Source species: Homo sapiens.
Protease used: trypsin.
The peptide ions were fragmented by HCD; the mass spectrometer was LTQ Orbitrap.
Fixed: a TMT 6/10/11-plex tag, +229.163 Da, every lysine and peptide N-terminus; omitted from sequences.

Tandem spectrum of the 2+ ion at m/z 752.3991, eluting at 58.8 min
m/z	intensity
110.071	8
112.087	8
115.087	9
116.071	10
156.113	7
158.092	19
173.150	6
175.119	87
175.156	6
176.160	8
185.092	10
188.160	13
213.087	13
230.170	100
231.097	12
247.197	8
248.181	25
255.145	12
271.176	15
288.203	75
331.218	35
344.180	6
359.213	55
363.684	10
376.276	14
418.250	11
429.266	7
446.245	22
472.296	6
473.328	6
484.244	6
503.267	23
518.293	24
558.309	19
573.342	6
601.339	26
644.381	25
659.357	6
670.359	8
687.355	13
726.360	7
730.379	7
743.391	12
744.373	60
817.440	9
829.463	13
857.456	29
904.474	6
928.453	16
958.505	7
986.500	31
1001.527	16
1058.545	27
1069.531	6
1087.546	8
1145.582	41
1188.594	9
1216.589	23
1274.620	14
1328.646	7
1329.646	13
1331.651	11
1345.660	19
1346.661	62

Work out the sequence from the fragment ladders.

Precursor neutral mass is 1502.784 Da (m/z 752.3991, charge state 2+).

y ladder from the C-terminus, baseline water + proton = 19.018:
y1 175.119: +156.101 = R
y2 288.203: +113.084 = L/I
y4 518.293: +230.090 = possibly E + T, or M + V (order not shown)
y? 817.440: +299.147 = possibly L/I + W (order not shown)
y? 904.474: +87.034 = S
y? 1001.527: +97.053 = P
y? 1058.545: +57.018 = G
y? 1145.582: +87.037 = S
Subtract the last y ion from the whole peptide (MH+): 358.21 = E with the terminal +229.16

b ladder as read from the N-terminus, with a proton (1.007) as the base:
b1 359.213: +358.206 = E with the terminal +229.16
b2 446.245: +87.032 = S
b3 503.267: +57.022 = G
b5 687.355: +184.088 = possibly P + S (order not shown)
b6 744.373: +57.018 = G
b7 857.456: +113.083 = L/I
b8 986.500: +129.044 = E
b9 1087.546: +101.046 = T
b10 1216.589: +129.043 = E
Gap between the last b ion and the whole peptide (MH+, less water): 269.19 = possibly L/I + R (order not shown)

Answer: the peptide is ESGPSGIETELR, with calculated mass 1502.778 Da. These steps cannot tell L from I.

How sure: high
Assigned peaks: 112.087 imm. R-NH3, 158.092 y_1-NH3, 175.119 y_1, 185.092 internal PS, 213.087 internal ET-H2O, 230.170 cleaved tag, 231.097 internal ET, 271.176 y_2-NH3, 288.203 y_2, 331.218 a_1, 344.180 internal IET, 359.213 b_1, 418.250 a_2, 446.245 b_2, 484.244 internal PSGIE, 503.267 b_3, 518.293 y_4, 659.357 a_5, 687.355 b_5, 726.360 b_6-H2O, 743.391 precursor-H2O^2, 744.373 b_6, 817.440 y_7, 829.463 a_7, 857.456 b_7, 904.474 y_8, 958.505 a_8, 986.500 b_8, 1001.527 y_9, 1058.545 y_10, 1069.531 b_9-H2O, 1087.546 b_9, 1145.582 y_11, 1188.594 a_10, 1216.589 b_10